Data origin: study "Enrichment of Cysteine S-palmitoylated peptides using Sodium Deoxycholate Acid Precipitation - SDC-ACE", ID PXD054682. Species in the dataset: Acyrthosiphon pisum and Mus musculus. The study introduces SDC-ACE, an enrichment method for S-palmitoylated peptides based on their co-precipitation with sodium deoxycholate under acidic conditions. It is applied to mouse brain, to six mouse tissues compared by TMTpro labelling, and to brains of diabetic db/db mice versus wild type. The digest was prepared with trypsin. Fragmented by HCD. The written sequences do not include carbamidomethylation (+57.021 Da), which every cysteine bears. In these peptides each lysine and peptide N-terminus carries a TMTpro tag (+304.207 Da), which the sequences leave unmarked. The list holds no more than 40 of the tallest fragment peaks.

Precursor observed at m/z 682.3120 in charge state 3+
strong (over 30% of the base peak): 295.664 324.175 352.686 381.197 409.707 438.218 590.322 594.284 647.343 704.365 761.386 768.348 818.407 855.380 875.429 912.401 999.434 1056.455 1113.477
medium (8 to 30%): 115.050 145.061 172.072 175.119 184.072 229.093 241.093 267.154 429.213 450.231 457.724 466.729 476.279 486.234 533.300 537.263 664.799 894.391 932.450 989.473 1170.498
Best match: GGGGGGGGGGGGGSGSSSGSSTSR
Confidence: 0.99
Other candidates: nothing close
Formula: C69[13C]7H126N28[15N]2O36
Explained intensity: 64%
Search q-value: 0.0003
Protein: Phosphatidylinositol 4-kinase alpha (Pi4ka, E9Q3L2)
Location: 8-31
Species: Mus musculus
Order not shown by the fragments: G1-G3, S21-S23
Identified fragments:
  175.119 y1
  450.231 y4
  537.263 y5
  594.284 y6
  768.348 y8
  855.380 y9
  912.401 y10
  999.434 y11
  1056.455 y12
  1113.477 y13
  1170.498 y14
  476.279 b3
  533.300 b4
  590.322 b5
  647.343 b6
  704.365 b7
  761.386 b8
  818.407 b9
  875.429 b10
  932.450 b11
  989.473 b12
  894.391 y10-18
  115.050 internal GG
  145.061 internal GS
  172.072 internal GGG
  229.093 internal GGGG